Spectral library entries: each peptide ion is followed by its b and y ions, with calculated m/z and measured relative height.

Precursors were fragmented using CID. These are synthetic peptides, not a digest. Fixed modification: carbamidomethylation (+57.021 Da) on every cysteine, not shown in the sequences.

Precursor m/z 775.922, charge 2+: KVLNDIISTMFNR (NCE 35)
- 868.4346 999 <y7>
- 755.3505 959 <y6>
- 981.5186 609 <y8>
- 1323.6726 589 <y11>
- 1210.5885 410 <y10>
- 1096.5455 350 <y9>
- 662.3399 280 <y11(2+)>
- 570.3246 250 <b5>
- 668.3185 240 <y5>
- 683.4086 230 <b6>
- 567.2708 190 <y4>
- 796.4927 190 <b7>
- 1422.7410 190 <y12>
- 631.8443 150 <b11(2+)>
- 711.8741 130 <y12(2+)>
- 436.2303 120 <y3>
- 1262.6813 120 <b11>
- 442.2660 100 <b8(2+)>
- 883.5247 90 <b8>
- 1376.7242 90 <b12>
- 548.7764 80 <y9(2+)>
- 984.5724 80 <b9>
- 341.2547 70 <b3>
- 455.2976 70 <b4>
- 289.1619 60 <y2>
- 558.3101 50 <b10(2+)>
- 1115.6129 50 <b10>
- 688.8658 40 <b12(2+)>
- 342.2080 30 <b6(2+)>
- 228.1707 20 <b2>
- 378.1789 20 <y6(2+)>
- 398.7500 20 <b7(2+)>
- 492.7899 20 <b9(2+)>

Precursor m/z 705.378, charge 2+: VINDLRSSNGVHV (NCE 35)
- 646.8389 999 <b12(2+)>
- 1155.6117 739 <b11>
- 655.8442 430 <y12(2+)>
- 255.1452 180 <y2>
- 484.7672 150 <y9(2+)>
- 968.5272 90 <y9>
- 599.3022 70 <y11(2+)>
- 999.5218 50 <b9>
- 1056.5432 50 <b10>
- 442.2296 40 <b4>
- 855.4431 40 <y8>
- 1197.5970 40 <y11>
- 411.2350 20 <y4>
- 443.2431 20 <b8(2+)>
- 542.2807 20 <y10(2+)>
- 555.3137 20 <b5>
- 885.4789 20 <b8>
- 1083.5542 20 <y10>
- 327.2027 10 <b3>
- 578.3094 10 <b11(2+)>
- 612.3100 10 <y6>

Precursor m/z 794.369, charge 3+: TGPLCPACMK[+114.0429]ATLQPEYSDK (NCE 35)
- 738.3304 999 <y6>
- 926.9320 852 <y15(2+)>
- 701.8174 377 <b12(2+)>
- 1006.9474 328 <y16(2+)>
- 866.3890 311 <y7>
- 529.2439 262 <b5>
- 979.4731 246 <y8>
- 1080.5208 229 <y9>
- 697.3338 213 <b7>
- 762.8718 180 <y12(2+)>
- 1151.5579 180 <y10>
- 988.4049 164 <b9>
- 369.2133 131 <b4>
- 512.2351 131 <y4>
- 758.3594 131 <b13(2+)>
- 822.3887 115 <b14(2+)>
- 857.3644 115 <b8>
- 1112.0157 115 <y18(2+)>
- 842.8871 98 <y13(2+)>
- 1063.4894 98 <y17(2+)>
- 349.1718 66 <y3>
- 615.7750 66 <b10(2+)>
- 878.4056 66 <y14(2+)>
- 1117.9976 66 <b19(2+)>
- 651.2936 49 <b11(2+)>
- 1016.9681 49 <b17(2+)>
- 1060.4841 49 <b18(2+)>
- 256.1292 33 <b3>
- 262.1397 33 <y2>
- 540.7640 33 <y9(2+)>
- 626.2966 33 <b6>
- 641.2777 33 <y5>
- 935.4364 33 <b16(2+)>
- 1230.5428 33 <b10>
- 433.6982 16 <y7(2+)>
- 490.2402 16 <y8(2+)>
- 576.2826 16 <y10(2+)>
- 870.9152 16 <b15(2+)>
- 1140.5265 16 <y19(2+)>

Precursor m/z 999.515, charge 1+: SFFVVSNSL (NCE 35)
- 868.4199 999 <b8>
- 580.3130 470 <b5>
- 781.3879 180 <b7>
- 481.2445 160 <b4>
- 618.3457 130 <y6>
- 667.3450 120 <b6>
- 765.4141 100 <y7>
- 519.2773 90 <y5>
- 382.1761 80 <b3>
- 912.4825 40 <y8>
- 420.2089 10 <y4>

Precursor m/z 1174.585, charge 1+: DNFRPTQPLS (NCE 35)
- 1059.5582 999 <y9>
- 1069.5425 140 <b9>
- 533.2466 60 <b4>
- 642.3457 40 <y6>
- 859.4057 40 <b7>
- 945.5153 40 <y8>
- 798.4468 20 <y7>
- 731.3471 10 <b6>

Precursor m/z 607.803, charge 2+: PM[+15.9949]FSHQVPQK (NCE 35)
- 599.3511 999 <y5>
- 843.3818 719 <b7>
- 372.2242 619 <y3>
- 970.5105 220 <y8>
- 559.2766 180 <y9(2+)>
- 471.2926 140 <y4>
- 744.3134 140 <b6>
- 479.1959 100 <b4>
- 534.7502 100 <b9(2+)>
- 736.4100 100 <y6>
- 823.4421 100 <y7>
- 1068.4932 100 <b9>
- 245.0954 80 <b2>
- 485.7589 80 <y8(2+)>
- 392.1638 60 <b3>
- 940.4346 20 <b8>

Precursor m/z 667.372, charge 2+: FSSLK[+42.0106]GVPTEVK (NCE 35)
- 573.3243 999 <y5>
- 729.4141 809 <y7>
- 761.4192 380 <b7>
- 899.5197 300 <y8>
- 605.3293 220 <b5>
- 550.3215 190 <y10(2+)>
- 1187.6306 120 <b11>
- 1088.5623 100 <b10>
- 450.2635 80 <y8(2+)>
- 506.8055 60 <y9(2+)>
- 1012.6037 60 <y9>
- 246.1812 50 <y2>
- 1099.6357 50 <y10>
- 593.8375 40 <y11(2+)>
- 1186.6677 40 <y11>
- 480.2635 30 <b9(2+)>
- 435.2238 20 <b4>
- 476.2715 20 <y4>
- 594.3190 20 <b11(2+)>
- 858.4720 20 <b8>
- 959.5197 20 <b9>
- 235.1077 10 <b2>
- 322.1397 10 <b3>
- 544.7848 10 <b10(2+)>
- 672.3926 10 <y6>

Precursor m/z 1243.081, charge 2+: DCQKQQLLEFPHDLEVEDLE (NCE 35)
- 1195.5477 999 <y10>
- 1113.0126 729 <b18(2+)>
- 1342.6161 539 <y11>
- 1169.5547 509 <b19(2+)>
- 1290.6147 450 <b10>
- 1143.5463 380 <b9>
- 1055.4991 260 <b17(2+)>
- 1098.4950 260 <y9>
- 1471.6587 250 <y12>
- 1584.7428 250 <y13>
- 1014.5037 220 <b8>
- 1185.5677 190 <y19(2+)>
- 990.9778 180 <b16(2+)>
- 1639.7533 140 <b13>
- 901.4196 130 <b7>
- 1697.8269 120 <y14>
- 1524.7263 110 <b12>
- 820.3803 90 <b13(2+)>
- 1752.8374 80 <b14>
- 660.2770 70 <b5>
- 1105.5524 70 <y18(2+)>
- 1881.8800 70 <b15>
- 788.3356 60 <b6>
- 941.4436 60 <b15(2+)>
- 1041.5231 60 <y17(2+)>
- 977.4756 40 <y16(2+)>
- 1825.8854 40 <y15>
- 846.4091 30 <y7>
- 876.9223 30 <b14(2+)>
- 1387.6675 30 <b11>
- 1953.9440 30 <y16>
- 404.1234 20 <b3>
- 532.2184 20 <b4>
- 604.2825 20 <y5>
- 961.4360 20 <y8>
- 1980.9484 20 <b16>
- 733.3250 10 <y6>